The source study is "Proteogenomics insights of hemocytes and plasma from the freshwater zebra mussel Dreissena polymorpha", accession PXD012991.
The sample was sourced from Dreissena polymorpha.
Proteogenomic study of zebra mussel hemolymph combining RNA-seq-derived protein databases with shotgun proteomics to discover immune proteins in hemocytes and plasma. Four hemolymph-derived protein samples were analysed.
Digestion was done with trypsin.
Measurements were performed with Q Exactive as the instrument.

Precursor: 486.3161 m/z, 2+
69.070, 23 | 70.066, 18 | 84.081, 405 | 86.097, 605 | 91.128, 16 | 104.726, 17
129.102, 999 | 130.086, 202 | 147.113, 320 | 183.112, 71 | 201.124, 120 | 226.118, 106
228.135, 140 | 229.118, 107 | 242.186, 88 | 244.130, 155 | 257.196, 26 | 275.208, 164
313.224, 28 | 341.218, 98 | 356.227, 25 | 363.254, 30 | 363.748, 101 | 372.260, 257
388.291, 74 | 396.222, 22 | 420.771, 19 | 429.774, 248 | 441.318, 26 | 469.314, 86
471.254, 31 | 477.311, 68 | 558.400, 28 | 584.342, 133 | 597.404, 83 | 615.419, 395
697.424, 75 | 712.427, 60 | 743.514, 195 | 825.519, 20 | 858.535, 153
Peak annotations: 84.081 = Imm-K-NH3, 86.097 = Imm-L/I, 129.102 = y1-H2O, 130.086 = y1-NH3, 147.113 = y1, 201.124 = a2, 228.135 = internal GAV, 229.118 = b2, 242.186 = internal LK, 244.130 = internal DK, 257.196 = y2-H2O, 275.208 = y2, 341.218 = internal GAVL, 356.227 = internal KGAV, 363.748 = y7-NH3++, 372.260 = y7++, 388.291 = y3, 396.222 = b4-H2O, 420.771 = y8-H2O++, 429.774 = y8++, 477.311 = p-H2O++, 558.400 = y5, 584.342 = b6, 615.419 = y6, 697.424 = b7, 743.514 = y7, 825.519 = b8, 858.535 = y8
Peptide: IDKGAVLKK
Confidence: secure
Not ruled out: none
Theoretical neutral mass: 970.6175 Da; Error: +0.1 ppm; Explained intensity: 90%; Bonds covered: 7 of 8; Observed mass: 970.618 Da; Order not fixed by the main ion series: A5-V6